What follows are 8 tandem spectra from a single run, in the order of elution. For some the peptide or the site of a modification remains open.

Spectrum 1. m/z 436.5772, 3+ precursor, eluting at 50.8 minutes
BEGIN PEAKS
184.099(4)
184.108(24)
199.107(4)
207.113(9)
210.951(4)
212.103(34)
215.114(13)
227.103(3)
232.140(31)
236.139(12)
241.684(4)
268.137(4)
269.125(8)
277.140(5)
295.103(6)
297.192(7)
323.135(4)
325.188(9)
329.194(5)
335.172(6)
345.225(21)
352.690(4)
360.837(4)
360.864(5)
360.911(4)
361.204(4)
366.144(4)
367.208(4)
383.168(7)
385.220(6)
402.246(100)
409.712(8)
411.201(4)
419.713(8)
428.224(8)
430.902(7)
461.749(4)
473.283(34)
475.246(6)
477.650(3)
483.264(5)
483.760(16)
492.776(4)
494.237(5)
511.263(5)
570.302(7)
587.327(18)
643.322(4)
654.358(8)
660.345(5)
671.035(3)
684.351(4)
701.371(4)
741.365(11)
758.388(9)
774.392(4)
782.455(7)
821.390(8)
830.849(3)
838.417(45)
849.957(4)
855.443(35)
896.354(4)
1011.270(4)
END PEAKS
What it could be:
- GT(-18.01)AIKPGNNAGLGR [50%]
- something else [50%]
Precursor neutral mass: 1306.710 Da
Ion assignments: 232.140: y2, 345.225: y3, 402.246: y4, 473.283: y5, 587.327: y6, 701.371: y7, 758.388: y8, 855.443: y9, 428.224: y9^2, 212.103: b3, 325.188: b4, 361.204: b8^2, 215.114: y2-NH3, 385.220: y4-NH3, 570.302: y6-NH3, 741.365: y8-NH3, 838.417: y9-NH3, 419.713: y9-NH3^2, 483.760: y10-NH3^2, 352.690: b8-NH3^2, 409.712: b9-NH3^2, 184.108: a3, 297.192: a4, 430.902: prec-NH3^3, 269.125: internal-PGN, 383.168: internal-PGNN

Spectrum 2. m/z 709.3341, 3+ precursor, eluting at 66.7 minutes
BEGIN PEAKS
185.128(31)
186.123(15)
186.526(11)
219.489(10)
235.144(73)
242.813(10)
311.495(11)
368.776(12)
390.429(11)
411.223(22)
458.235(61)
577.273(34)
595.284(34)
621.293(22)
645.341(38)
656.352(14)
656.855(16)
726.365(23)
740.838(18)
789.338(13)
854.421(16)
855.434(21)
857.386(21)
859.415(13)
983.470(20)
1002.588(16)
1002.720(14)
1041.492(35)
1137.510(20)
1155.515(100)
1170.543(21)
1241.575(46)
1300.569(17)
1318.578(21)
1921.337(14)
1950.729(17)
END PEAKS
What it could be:
- ALLDTDQQAETN(-17.03)GEAKPARD [35%]
- something else [65%]
Precursor neutral mass: 2124.980 Da
Ion assignments: 458.235: y4, 1041.492: y10, 1170.543: y11, 1241.575: y12, 621.293: y12^2, 857.386: y16^2, 185.128: b2, 740.838: y14-NH3^2

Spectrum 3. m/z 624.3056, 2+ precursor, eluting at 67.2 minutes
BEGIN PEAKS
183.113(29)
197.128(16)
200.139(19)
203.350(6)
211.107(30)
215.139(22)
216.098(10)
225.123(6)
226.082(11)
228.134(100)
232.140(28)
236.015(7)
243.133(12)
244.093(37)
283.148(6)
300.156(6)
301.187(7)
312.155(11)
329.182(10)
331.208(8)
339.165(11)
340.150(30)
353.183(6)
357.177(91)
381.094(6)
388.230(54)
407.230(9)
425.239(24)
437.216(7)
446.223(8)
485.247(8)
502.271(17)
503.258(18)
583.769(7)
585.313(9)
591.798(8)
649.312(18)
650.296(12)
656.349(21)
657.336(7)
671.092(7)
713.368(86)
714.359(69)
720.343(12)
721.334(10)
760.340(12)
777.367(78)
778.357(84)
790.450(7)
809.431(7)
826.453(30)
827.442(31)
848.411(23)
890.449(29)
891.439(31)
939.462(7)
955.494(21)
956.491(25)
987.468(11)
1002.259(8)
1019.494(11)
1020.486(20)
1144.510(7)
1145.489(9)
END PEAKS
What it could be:
- LNELGAM(+15.99)N(+0.98)GVGR [95%]
Formula: C50H86N16O19S | Protein match: Argininosuccinate synthase (argG, Q8KDE0) | Position in protein: 246-257 | Precursor neutral mass: 1246.597 Da
Ion assignments: 232.140: y2, 331.208: y3, 388.230: y4, 503.258: y5, 650.296: y6, 721.334: y7, 778.357: y8, 891.439: y9, 446.223: y9^2, 1020.486: y10, 228.134: b2, 357.177: b3, 657.336: y7-CH4SO, 714.359: y8-CH4SO, 827.442: y9-CH4SO, 211.107: b2-NH3, 339.165: b3-H2O, 340.150: b3-NH3, 200.139: a2, 329.182: a3, 215.139: internal-EL-CO, 216.098: internal-NE-CO, 225.123: internal-EL-H2O, 226.082: internal-NE-H2O, 243.133: internal-EL, 244.093: internal-NE, 300.156: internal-ELG

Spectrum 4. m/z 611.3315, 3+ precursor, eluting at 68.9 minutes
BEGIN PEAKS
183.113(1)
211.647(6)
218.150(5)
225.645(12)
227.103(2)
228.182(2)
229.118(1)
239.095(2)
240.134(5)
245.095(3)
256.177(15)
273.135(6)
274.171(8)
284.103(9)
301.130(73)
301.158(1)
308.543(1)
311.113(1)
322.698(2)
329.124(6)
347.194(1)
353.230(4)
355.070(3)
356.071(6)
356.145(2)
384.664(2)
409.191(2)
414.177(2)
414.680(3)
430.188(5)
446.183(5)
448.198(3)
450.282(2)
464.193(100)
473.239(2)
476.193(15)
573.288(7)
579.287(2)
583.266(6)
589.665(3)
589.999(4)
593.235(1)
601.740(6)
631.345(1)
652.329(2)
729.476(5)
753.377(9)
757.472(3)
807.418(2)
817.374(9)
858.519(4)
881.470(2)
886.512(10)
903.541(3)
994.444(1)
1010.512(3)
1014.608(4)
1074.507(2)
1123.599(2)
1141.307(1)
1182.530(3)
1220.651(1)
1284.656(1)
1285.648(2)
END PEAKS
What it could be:
- RVPPPPIEKPM(+15.99)PEEAK picked at isotope +1 [99%]
Formula: C82H135N21O24S | Protein match: Nitroreductase domain-containing protein (CT0814, Q8KE76) | Position in protein: 30-45 | Precursor neutral mass: 1830.973 Da (M+1 peak)
Ion assignments: 218.150: y2, 347.194: y3, 573.288: y5, 817.374: y7, 409.191: y7^2, 473.239: y8^2, 1074.507: y9, 1284.656: y11, 256.177: b2, 353.230: b3, 450.282: b4, 225.645: b4^2, 274.171: b5^2, 322.698: b6^2, 757.472: b7, 886.512: b8, 1014.608: b9, 807.418: b14^2, 753.377: y7-CH4SO, 881.470: y8-CH4SO, 1010.512: y9-CH4SO, 1123.599: y10-CH4SO, 1220.651: y11-CH4SO, 228.182: a2, 729.476: a7, 858.519: a8, 589.665: prec-CH4SO^3, 356.145: internal-PEE, 631.345: internal-PPPPIE, 589.999: prec-CH4SO^3 M+1, 1285.648: y11 M+1

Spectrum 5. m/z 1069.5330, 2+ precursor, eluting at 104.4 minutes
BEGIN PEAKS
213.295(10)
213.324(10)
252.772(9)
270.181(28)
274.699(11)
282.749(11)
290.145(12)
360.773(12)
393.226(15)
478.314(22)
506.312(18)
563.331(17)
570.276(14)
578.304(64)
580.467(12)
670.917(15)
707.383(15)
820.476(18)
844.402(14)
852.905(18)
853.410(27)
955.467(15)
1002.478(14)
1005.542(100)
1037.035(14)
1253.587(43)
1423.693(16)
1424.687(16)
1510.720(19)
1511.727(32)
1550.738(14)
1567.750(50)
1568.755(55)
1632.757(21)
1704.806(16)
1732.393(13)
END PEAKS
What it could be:
- IGVVHGSGIGGM(+15.99)TVYDQQFR picked at isotope +1 [90%]
Formula: C93H145N27O29S | Protein match: 3-oxoacyl-[acyl-carrier-protein] synthase 2 (fabF, Q8KAN8) | Position in protein: 99-118 | Precursor neutral mass: 2137.051 Da (M+1 peak)
Ion assignments: 578.304: y4, 955.467: y7, 270.181: b3, 506.312: b5, 563.331: b6, 707.383: b8, 820.476: b9, 844.402: b17^2, 1253.587: y11-CH4SO, 1423.693: y13-CH4SO, 1567.750: y15-CH4SO, 1704.806: y16-CH4SO, 478.314: a5, 1037.035: prec-CH4SO^2, 393.226: internal-GVVH, 1424.687: y13-CH4SO M+1, 1568.755: y15-CH4SO M+1

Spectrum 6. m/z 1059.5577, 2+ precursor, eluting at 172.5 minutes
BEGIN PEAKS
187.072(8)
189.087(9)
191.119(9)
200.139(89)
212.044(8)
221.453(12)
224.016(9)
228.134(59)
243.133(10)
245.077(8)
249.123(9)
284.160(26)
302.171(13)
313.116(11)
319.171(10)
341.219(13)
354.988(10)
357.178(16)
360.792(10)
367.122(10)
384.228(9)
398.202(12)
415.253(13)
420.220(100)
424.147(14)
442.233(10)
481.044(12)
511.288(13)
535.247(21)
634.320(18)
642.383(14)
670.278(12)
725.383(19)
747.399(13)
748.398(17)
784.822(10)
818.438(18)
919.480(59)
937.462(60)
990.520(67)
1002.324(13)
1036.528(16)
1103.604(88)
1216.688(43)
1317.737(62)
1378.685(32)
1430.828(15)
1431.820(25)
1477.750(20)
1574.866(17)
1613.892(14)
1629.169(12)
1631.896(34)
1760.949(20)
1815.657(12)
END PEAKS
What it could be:
- NIEEGGSLTIIATALVDTGSR picked at isotope +1 [99%]
Formula: C89H153N25O34 | Protein match: Transcription termination factor Rho (rho, Q8KFQ8) | Position in protein: 317-337 | Precursor neutral mass: 2117.101 Da (M+1 peak)
Ion assignments: 319.171: y3, 420.220: y4, 535.247: y5, 634.320: y6, 747.399: y7, 818.438: y8, 919.480: y9, 990.520: y10, 1103.604: y11, 1216.688: y12, 1317.737: y13, 1430.828: y14, 1574.866: y16, 1631.896: y17, 1760.949: y18, 228.134: b2, 357.178: b3, 1613.892: y17-H2O, 200.139: a2, 187.072: internal-EG, 243.133: internal-IE, 284.160: internal-SLT-H2O, 302.171: internal-SLT, 415.253: internal-SLTI, 748.398: y7 M+1, 1431.820: y14 M+1

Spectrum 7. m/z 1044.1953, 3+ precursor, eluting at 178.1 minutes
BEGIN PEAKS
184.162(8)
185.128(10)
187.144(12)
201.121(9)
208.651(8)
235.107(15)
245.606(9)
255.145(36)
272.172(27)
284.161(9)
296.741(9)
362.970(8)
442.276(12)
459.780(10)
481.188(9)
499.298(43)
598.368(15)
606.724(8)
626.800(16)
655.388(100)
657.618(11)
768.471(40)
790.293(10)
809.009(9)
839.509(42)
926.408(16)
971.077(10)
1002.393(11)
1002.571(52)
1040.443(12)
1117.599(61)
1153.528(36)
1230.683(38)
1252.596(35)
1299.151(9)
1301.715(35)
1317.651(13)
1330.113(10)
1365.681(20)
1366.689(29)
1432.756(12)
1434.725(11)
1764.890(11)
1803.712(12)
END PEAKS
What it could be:
- LGDDSAVMHVQVISTGSMALDYALGVGGLPR picked at isotope +1 [99%]
Formula: C135H221N37O44S2 | Protein match: Protein RecA (recA, O52393) | Position in protein: 41-71 | Precursor neutral mass: 3129.564 Da (M+1 peak)
Ion assignments: 272.172: y2, 442.276: y4, 499.298: y5, 598.368: y6, 655.388: y7, 768.471: y8, 839.509: y9, 1002.571: y10, 1117.599: y11, 1230.683: y12, 1301.715: y13, 1432.756: y14, 1764.890: y18, 926.408: b9, 1153.528: b11, 1252.596: b12, 626.800: b12^2, 1365.681: b13, 255.145: y2-NH3, 185.128: internal-AL, 201.121: internal-IS, 235.107: internal-YA, 1366.689: b13 M+1

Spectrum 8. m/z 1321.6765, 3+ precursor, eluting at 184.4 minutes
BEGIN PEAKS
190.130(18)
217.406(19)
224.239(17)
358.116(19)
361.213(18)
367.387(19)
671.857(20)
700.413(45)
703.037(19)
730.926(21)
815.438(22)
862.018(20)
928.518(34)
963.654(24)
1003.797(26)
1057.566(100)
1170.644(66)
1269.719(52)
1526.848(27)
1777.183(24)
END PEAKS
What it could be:
- SAQDDEGIFLTKGEILGLSEESDGSLVIEIDNQLLGR picked at isotope +2 [60%]
- something else [40%]
Precursor neutral mass: 3962.008 Da (M+2 peak)
Ion assignments: 700.413: y6, 815.438: y7, 928.518: y8, 1057.566: y9, 1170.644: y10, 1269.719: y11, 1526.848: y14

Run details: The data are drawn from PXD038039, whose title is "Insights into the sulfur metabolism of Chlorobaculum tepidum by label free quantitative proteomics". The analysed material came from Chlorobaculum tepidum TLS. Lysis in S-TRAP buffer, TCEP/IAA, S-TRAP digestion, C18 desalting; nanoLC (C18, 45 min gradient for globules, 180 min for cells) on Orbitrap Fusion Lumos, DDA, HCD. Recorded for this sample: material: whole cell lysate; time: 40 hours post incubation. Proteins were proteolysed with trypsin. The fragmentation method was HCD.